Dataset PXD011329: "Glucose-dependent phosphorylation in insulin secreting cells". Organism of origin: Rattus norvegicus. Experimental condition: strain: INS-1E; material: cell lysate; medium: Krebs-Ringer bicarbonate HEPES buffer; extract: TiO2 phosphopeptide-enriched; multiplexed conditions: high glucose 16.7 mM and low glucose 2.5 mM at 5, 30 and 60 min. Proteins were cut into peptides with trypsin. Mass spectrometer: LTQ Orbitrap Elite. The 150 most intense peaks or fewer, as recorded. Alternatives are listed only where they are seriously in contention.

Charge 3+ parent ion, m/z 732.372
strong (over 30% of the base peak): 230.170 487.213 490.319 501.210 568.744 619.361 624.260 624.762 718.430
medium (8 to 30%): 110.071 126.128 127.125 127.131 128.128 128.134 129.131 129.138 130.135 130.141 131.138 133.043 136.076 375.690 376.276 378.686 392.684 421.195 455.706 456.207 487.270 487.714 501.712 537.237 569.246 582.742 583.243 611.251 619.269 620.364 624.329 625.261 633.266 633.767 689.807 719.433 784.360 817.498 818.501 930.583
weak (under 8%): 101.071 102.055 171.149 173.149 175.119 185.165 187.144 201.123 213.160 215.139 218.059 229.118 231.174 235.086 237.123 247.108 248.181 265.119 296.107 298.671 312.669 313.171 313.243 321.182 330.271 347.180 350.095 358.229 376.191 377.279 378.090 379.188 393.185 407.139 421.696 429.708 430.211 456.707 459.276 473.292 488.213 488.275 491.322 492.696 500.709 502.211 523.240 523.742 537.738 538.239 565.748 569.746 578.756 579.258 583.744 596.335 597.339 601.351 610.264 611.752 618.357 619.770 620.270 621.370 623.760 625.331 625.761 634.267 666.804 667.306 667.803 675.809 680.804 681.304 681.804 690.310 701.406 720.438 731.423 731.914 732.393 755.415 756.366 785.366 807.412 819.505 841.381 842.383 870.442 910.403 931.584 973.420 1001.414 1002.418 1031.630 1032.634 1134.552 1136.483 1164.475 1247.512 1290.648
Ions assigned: 376.276 [y(1) +K[TMT6plex]] | 490.319 [y(2) +N] | 619.361 [y(3) +E] | 718.430 [y(4) +V] | 817.498 [y(5) +V] | 930.583 [y(6) +L] | 1031.630 [y(7) +T] | 358.229 [b(1) +[TMT6plex]-Q] | 487.270 [b(2) +E] | 624.329 [b(3) +H] | 312.669 [b(3)^2+] | 784.360 [b(4) +C[Carbamidomethyl]] | 392.684 [b(4)^2+] | 841.381 [b(5) +G] | 421.195 [b(5)^2+] | 1001.414 [b(6) +C[Carbamidomethyl]] | 501.210 [b(6)^2+] | 1164.475 [b(7) +Y] | 582.742 [b(7)^2+] | 633.266 [b(8)^2+ +T] | 689.807 [b(9)^2+ +L] | 473.292 [y(2)-NH3] | 601.351 [y(3)-H2O] | 701.406 [y(4)-NH3] | 492.696 [b(6)-NH3^2+] | 1247.512 [b(8)-H2O] | 624.260 [b(8)-H2O^2+] | 680.804 [b(9)-H2O^2+] | 459.276 [a(2)] | 596.335 [a(3)] | 756.366 [a(4)] | 973.420 [a(6)] | 1136.483 [a(7)] | 185.165 [int(LV-CO)] | 187.144 [int(TL-CO)] | 201.123 [int(VE-CO)] | 213.160 [int(LV)] | 215.139 [int(TL)] | 218.059 [int(C[Carbamidomethyl]G)] | 229.118 [int(VE)] | 237.123 [int(YT-CO)] | 247.108 [int(YT-H2O)] | 265.119 [int(YT)] | 378.090 [int(C[Carbamidomethyl]GC[Carbamidomethyl])] | 101.071 [imm. Q] | 102.055 [imm. E] | 110.071 [imm. H] | 133.043 [imm. C(cam)] | 136.076 [imm. Y] | 230.170 [whole tag] | 126.128 [reporter ion] | 127.125 [reporter ion] | 127.131 [reporter ion] | 128.128 [reporter ion] | 128.134 [reporter ion] | 129.131 [reporter ion] | 129.138 [reporter ion] | 130.135 [reporter ion] | 130.141 [reporter ion] | 131.138 [reporter ion] | 231.174 [whole tag 13C] | 313.171 [b(3)^2+ 13C] | 377.279 [y(1) 13C] | 393.185 [b(4)^2+ 13C] | 421.696 [b(5)^2+ 13C] | 488.275 [b(2) 13C] | 491.322 [y(2) 13C] | 501.712 [b(6)^2+ 13C] | 502.211 [b(6)^2+ 13C2] | 583.243 [b(7)^2+ 13C] | 583.744 [b(7)^2+ 13C2] | 597.339 [a(3) 13C] | 620.364 [y(3) 13C] | 621.370 [y(3) 13C2] | 624.762 [b(8)-H2O^2+ 13C] | 625.261 [b(8)-H2O^2+ 13C2] | 625.331 [b(3) 13C] | 625.761 [b(8)-H2O^2+ 13C3] | 633.767 [b(8)^2+ 13C] | 634.267 [b(8)^2+ 13C2] | 681.304 [b(9)-H2O^2+ 13C] | 681.804 [b(9)-H2O^2+ 13C2] | 690.310 [b(9)^2+ 13C] | 719.433 [y(4) 13C] | 720.438 [y(4) 13C2] | 785.366 [b(4) 13C] | 818.501 [y(5) 13C] | 819.505 [y(5) 13C2] | 842.383 [b(5) 13C] | 931.584 [y(6) 13C] | 1002.418 [b(6) 13C] | 1032.634 [y(7) 13C]
Proposed peptide: [TMT6plex]-QEHC[Carbamidomethyl]GC[Carbamidomethyl]YTLVVENK[TMT6plex] (very strong)
PTMs: a TMT 6/10/11-plex tag on the N-terminus, carbamidomethylation on C4, carbamidomethylation on C6 and a TMT 6/10/11-plex tag on K14 | Share of listed intensity explained: 76% | Bond coverage: 13 of 13 | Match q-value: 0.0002 | Taxon: Rattus norvegicus | Measured neutral mass: 2194.094 Da